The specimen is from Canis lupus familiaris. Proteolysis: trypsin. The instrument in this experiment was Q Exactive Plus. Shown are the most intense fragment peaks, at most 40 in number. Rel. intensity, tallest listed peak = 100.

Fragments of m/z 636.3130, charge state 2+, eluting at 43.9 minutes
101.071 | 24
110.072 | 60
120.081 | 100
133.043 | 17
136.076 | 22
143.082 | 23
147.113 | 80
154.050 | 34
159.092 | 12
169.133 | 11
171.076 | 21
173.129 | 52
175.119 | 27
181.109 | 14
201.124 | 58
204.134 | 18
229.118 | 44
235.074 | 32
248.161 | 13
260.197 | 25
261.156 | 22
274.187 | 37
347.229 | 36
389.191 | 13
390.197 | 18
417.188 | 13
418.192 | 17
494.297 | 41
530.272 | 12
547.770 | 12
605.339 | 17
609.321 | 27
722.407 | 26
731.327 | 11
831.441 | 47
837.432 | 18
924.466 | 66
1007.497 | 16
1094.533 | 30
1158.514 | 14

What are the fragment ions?
120.08,immonium F
147.11,y1
173.13,a2
201.12,b2
229.12,int(DL)
235.07,int(SM(+15.99))
260.20,y2
347.23,y3
494.30,y4
609.32,y5
722.41,y6
837.43,y7
924.47,y8
1094.53,y10-CH4SO

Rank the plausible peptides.
ISM(+15.99)SDLDFSLK, very strong, 99%